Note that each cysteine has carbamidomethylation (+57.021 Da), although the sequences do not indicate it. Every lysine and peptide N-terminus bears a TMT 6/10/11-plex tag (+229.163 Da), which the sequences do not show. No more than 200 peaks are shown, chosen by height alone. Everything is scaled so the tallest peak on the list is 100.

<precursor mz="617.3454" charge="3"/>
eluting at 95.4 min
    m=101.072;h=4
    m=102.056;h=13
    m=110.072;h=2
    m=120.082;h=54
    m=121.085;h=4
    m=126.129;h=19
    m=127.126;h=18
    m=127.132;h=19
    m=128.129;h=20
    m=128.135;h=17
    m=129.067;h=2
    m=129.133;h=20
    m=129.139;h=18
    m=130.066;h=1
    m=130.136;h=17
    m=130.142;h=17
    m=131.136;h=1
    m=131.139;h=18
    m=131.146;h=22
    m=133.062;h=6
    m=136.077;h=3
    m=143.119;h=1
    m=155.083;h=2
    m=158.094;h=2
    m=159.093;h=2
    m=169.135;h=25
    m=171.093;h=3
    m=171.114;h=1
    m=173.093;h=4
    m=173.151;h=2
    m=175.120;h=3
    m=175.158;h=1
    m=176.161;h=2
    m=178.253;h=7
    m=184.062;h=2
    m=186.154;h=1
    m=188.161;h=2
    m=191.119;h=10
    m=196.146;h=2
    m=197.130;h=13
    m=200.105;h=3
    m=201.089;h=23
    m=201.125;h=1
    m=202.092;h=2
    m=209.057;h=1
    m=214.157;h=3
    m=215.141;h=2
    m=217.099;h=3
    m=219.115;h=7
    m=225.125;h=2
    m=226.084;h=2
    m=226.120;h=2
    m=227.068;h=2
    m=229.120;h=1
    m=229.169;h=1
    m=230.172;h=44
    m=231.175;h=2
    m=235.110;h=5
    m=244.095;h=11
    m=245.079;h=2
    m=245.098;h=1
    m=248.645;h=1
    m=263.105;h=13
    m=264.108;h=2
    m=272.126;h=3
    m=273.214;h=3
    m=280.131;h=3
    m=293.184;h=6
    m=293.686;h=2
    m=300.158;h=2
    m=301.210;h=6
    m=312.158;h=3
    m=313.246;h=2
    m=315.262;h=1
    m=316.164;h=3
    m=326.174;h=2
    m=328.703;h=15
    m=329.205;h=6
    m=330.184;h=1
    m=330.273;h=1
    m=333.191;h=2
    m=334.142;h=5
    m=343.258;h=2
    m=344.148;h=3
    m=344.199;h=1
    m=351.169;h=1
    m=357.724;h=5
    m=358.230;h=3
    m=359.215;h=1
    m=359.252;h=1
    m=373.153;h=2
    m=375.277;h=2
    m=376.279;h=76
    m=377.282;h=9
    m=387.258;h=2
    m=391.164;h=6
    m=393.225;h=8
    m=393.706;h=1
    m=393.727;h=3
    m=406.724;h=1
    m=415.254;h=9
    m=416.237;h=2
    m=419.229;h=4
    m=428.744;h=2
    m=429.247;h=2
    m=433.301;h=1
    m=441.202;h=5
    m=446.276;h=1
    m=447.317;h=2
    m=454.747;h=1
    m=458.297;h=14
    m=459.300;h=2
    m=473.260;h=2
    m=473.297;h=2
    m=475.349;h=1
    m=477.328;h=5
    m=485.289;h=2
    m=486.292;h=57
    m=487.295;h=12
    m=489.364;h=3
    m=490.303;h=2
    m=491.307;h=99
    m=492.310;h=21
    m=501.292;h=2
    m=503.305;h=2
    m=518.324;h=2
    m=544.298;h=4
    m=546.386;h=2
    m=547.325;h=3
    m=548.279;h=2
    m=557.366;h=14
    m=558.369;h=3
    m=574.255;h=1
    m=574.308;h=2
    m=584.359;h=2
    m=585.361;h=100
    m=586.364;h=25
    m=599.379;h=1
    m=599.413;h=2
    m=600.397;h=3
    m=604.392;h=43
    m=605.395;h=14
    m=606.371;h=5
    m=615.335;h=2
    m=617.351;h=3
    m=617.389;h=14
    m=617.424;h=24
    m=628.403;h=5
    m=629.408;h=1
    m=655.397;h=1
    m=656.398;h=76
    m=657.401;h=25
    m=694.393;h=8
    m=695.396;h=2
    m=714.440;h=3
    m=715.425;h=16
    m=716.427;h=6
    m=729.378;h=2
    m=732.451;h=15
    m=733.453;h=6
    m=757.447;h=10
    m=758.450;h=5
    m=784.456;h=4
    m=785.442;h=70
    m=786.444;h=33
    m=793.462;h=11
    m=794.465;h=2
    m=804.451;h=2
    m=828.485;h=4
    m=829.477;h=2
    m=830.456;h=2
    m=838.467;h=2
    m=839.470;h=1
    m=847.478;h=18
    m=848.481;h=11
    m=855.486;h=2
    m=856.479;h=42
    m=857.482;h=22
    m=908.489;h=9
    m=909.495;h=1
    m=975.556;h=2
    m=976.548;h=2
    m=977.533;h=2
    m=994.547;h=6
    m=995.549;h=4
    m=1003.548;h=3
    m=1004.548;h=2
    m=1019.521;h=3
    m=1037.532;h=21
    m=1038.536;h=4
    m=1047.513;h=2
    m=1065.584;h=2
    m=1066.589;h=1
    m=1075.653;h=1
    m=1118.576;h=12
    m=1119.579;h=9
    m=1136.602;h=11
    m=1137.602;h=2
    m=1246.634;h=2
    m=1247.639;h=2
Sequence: AGGAVAQ[Deamidated]AFDQIDK
P(correct): 99%
Share of listed intensity explained: 77%
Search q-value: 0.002
Source protein: Elongation factor Tu (tuf, B8G1W4)
Protein positions: 39-52
Organism: Desulfitobacterium hafniense
Observed mass: 1849.014 Da
Stretches of unproven order: none
Peak annotations: b5 at 585.361, y2 at 491.307, y1 at 376.279, b6 at 656.398, b7 at 785.442, b4 at 486.292, immonium F at 120.082, tag ion at 230.172, y3 at 604.392, b8 at 856.479, b7 isotope at 786.444, b5 isotope at 586.364, b6 isotope at 657.401, int AQ[Deamidated] at 201.089, b8 isotope at 857.482, reporter ion at 131.146, y2 isotope at 492.310, reporter ion at 128.129, reporter ion at 129.133, reporter ion at 126.129, reporter ion at 127.132, y5 at 847.478, reporter ion at 127.126, reporter ion at 129.139, reporter ion at 131.139, reporter ion at 130.142, reporter ion at 130.136, reporter ion at 128.135, y4-NH3 at 715.425, y4 at 732.451, a4 at 458.297, y3 isotope at 605.395, a5 at 557.366, int FD at 263.105, b4 isotope at 487.295, b10 at 1118.576, int DQ at 244.095, y5 isotope at 848.481, a7 at 757.447, int AF-CO at 191.119, y1 isotope at 377.282, b3 at 415.254, b10 isotope at 1119.579, int AF at 219.115, y6 at 994.547, int FDQ at 391.164, y4 isotope at 733.453, b1 at 301.210, y4-NH3 isotope at 716.427, a7 isotope at 758.450, int AFD at 334.142, a6 at 628.403, int FD-CO at 235.110, y4-H2O 2+ at 357.724, immonium F isotope at 121.085, immonium Q at 101.072, a8 at 828.485, int AQ[Deamidated]-CO at 173.093, y6 isotope at 995.549, y4-H2O at 714.440, int AQ[Deamidated]A at 272.126, b2 at 358.230, b9 at 1003.548, a1 at 273.214, a5 isotope at 558.369, y5-NH3 at 830.456, b11 at 1246.634, b9 isotope at 1004.548, int AQ[Deamidated] isotope at 202.092, y2-H2O at 473.297, tag ion isotope at 231.175, int FD isotope at 264.108, b8-H2O at 838.467, a4 isotope at 459.300, int GA at 129.067, b11 isotope at 1247.639, int VAQ[Deamidated] at 300.158, y7 at 1065.584, a3 at 387.258, a9 at 975.556, int ID-CO at 201.125, y7 isotope at 1066.589, a6 isotope at 629.408, int AV-CO at 143.119, int DQ isotope at 245.098, y1-NH3 at 359.252, b8-H2O isotope at 839.470, int ID at 229.120, reporter ion at 131.136, int AV at 171.114

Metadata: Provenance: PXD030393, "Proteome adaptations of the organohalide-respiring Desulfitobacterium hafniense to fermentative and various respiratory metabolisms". The analysed material came from Desulfitobacterium hafniense DCB-2. Sample details: strain: DCB-2; material: cells; extract: OFF-Gel peptide fraction; fraction: 02. The digest was prepared with trypsin. Instrument: Orbitrap Fusion Lumos (fragmentation by HCD).